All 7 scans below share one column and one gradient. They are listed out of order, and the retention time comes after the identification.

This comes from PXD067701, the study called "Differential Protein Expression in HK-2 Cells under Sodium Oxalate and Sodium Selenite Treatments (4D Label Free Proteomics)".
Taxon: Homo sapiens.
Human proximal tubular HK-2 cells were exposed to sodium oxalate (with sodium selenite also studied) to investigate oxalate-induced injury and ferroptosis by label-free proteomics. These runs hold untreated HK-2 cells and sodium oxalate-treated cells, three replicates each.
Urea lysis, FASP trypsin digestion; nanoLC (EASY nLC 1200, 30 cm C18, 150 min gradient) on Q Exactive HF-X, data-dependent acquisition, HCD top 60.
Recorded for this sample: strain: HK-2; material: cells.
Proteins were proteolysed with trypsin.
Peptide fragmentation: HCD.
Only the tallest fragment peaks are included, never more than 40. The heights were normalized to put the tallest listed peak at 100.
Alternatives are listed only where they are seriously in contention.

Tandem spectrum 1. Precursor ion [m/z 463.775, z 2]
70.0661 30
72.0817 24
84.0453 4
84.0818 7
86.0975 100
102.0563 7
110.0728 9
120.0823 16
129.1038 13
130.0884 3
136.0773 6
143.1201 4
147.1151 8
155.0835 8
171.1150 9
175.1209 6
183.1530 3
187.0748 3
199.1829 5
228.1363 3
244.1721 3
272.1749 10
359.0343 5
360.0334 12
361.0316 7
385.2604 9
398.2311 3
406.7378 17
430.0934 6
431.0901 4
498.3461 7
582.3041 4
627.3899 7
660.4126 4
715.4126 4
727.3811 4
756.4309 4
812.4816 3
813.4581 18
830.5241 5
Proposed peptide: LGEPIELR
How sure: high
Assigned peaks: 175.12 is y1+, 627.39 is y5+, 756.43 is y6+, 813.46 is y7+, 171.12 is b2+, 143.12 is a2+, 187.07 is internal GE, 70.07 is imm. P, 84.05 is imm. E-H2O, 86.10 is imm. L/I, 102.06 is imm. E
RT (min): 35.3

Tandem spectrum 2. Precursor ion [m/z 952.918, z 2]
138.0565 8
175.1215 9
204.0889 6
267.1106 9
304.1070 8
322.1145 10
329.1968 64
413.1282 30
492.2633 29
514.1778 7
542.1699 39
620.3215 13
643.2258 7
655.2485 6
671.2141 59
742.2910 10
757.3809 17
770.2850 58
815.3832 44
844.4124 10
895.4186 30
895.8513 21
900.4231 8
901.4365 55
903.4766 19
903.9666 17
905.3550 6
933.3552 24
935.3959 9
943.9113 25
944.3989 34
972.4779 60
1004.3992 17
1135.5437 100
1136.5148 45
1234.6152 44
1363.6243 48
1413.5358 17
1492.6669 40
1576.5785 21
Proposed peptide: DC[Carbamidomethyl]HEEVYAGSHQYPGR
How sure: very high
Assigned peaks: 175.12 is y1+, 329.20 is y3+, 492.26 is y4+, 620.32 is y5+, 757.38 is y6+, 844.41 is y7+, 901.44 is y8+, 972.48 is y9+, 1135.54 is y10+, 1234.62 is y11+, 1363.62 is y12+, 1492.67 is y13+, 815.38 is y14++, 413.13 is b3+, 542.17 is b4+, 671.21 is b5+, 770.29 is b6+, 933.36 is b7+, 1004.40 is b8+, 1413.54 is b12+, 514.18 is a4+, 742.29 is a6+, 905.36 is a7+, 943.91 is parent-H2O++, 944.40 is parent-NH3++, 267.11 is internal HE
RT (min): 16.6

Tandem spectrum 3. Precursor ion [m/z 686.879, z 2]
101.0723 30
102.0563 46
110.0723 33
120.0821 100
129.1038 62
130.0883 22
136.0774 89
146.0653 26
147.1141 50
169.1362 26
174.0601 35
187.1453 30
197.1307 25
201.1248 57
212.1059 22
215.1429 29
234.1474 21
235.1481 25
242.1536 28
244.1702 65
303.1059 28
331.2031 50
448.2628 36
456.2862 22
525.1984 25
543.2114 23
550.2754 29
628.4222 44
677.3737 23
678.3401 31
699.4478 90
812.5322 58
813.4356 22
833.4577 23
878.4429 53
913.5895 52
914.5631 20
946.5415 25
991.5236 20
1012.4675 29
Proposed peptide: ESDQTLAALLSPK
How sure: very high
Assigned peaks: 147.11 is y1+, 244.17 is y2+, 331.20 is y3+, 628.42 is y6+, 699.45 is y7+, 812.53 is y8+, 913.59 is y9+, 129.10 is y1-H2O+, 130.09 is y1-NH3+, 543.21 is b5-H2O+, 102.06 is a1+, 101.07 is imm. Q
RT (min): 76.5

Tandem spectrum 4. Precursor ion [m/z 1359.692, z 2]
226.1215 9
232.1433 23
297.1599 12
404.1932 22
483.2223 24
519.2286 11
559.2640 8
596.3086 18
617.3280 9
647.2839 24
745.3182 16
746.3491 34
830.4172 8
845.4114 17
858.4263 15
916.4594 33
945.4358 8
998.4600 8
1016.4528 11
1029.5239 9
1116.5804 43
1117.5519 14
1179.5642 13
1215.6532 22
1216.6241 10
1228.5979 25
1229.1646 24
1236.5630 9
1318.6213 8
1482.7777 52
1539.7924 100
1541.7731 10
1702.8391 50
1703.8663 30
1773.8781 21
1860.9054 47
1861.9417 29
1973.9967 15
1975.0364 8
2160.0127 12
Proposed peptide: DFPGAAGEISAYGPGLVSIAVVQDGDGR
How sure: very high
Assigned peaks: 232.14 is y2+, 404.19 is y4+, 647.28 is y6+, 746.35 is y7+, 845.41 is y8+, 916.46 is y9+, 1029.52 is y10+, 1116.58 is y11+, 1215.65 is y12+, 1482.78 is y15+, 1539.79 is y16+, 1773.88 is y18+, 1974.00 is y20+, 745.32 is b8+, 945.44 is b10+, 1016.45 is b11+, 1236.56 is b13+, 998.46 is b11-H2O+, 226.12 is internal PGA, 297.16 is internal PGAA, 483.22 is internal PGAAGE
RT (min): 137.1

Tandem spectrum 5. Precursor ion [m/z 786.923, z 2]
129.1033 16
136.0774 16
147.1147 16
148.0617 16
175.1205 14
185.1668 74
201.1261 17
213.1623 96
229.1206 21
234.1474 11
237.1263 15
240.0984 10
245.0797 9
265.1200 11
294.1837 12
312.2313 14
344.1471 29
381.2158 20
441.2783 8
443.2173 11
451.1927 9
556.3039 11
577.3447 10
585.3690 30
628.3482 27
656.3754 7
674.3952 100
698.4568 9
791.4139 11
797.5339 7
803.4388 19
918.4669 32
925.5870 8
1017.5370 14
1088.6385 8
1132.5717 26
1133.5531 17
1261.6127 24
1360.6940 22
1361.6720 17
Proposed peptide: IVVEDVDEPPVFSK
How sure: very high
Assigned peaks: 147.11 is y1+, 234.15 is y2+, 381.22 is y3+, 577.34 is y5+, 674.40 is y6+, 803.44 is y7+, 918.47 is y8+, 1017.54 is y9+, 1132.57 is y10+, 1261.61 is y11+, 213.16 is b2+, 312.23 is b3+, 441.28 is b4+, 556.30 is b5+, 129.10 is y1-H2O+, 185.17 is a2+, 201.13 is internal VE-CO, 229.12 is internal VE, 245.08 is internal ED, 294.18 is internal PPV, 344.15 is internal VED, 443.22 is internal VVED
RT (min): 63.7

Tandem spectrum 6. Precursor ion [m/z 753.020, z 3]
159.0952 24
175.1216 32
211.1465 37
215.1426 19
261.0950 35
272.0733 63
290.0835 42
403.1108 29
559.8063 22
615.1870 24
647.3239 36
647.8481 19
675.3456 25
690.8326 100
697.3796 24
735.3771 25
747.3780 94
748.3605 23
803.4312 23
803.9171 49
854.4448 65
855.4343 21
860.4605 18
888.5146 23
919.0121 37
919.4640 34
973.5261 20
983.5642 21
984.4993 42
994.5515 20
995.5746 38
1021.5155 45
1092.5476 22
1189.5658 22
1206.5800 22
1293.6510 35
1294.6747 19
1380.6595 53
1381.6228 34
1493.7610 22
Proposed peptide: EC[Carbamidomethyl]METLLSSNASMKEELER
How sure: very high
Assigned peaks: 175.12 is y1+, 675.35 is y5+, 803.43 is y6+, 1021.52 is y8+, 1092.55 is y9+, 1206.58 is y10+, 647.32 is y11++, 1380.66 is y12+, 690.83 is y12++, 1493.76 is y13+, 747.38 is y13++, 803.92 is y14++, 854.44 is y15++, 984.50 is y17++, 290.08 is b2+, 1189.57 is y10-NH3+, 272.07 is b2-H2O+, 403.11 is b3-H2O+, 215.14 is internal TL, 261.10 is internal ME
RT (min): 53.6

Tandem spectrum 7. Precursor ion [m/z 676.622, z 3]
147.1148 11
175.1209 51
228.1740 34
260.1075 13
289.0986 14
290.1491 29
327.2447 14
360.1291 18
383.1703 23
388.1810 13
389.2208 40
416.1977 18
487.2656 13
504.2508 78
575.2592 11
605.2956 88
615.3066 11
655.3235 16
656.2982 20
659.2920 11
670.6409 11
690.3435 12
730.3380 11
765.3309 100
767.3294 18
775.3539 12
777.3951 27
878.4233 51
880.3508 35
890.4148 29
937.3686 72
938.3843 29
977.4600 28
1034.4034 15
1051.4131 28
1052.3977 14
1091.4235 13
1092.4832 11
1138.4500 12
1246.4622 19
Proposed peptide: VKVC[Carbamidomethyl]QC[Carbamidomethyl]DSNGDC[Carbamidomethyl]TDVDR
How sure: very high
Assigned peaks: 175.12 is y1+, 290.15 is y2+, 389.22 is y3+, 504.25 is y4+, 605.30 is y5+, 765.33 is y6+, 383.17 is y6++, 880.35 is y7+, 937.37 is y8+, 1051.41 is y9+, 1138.45 is y10+, 228.17 is b2+, 327.24 is b3+, 487.27 is b4+, 775.35 is b6+, 388.18 is b6++, 1034.40 is y9-NH3+, 1246.46 is b11-NH3+, 260.11 is internal VC[Carbamidomethyl], 289.10 is internal C[Carbamidomethyl]Q
RT (min): 15.1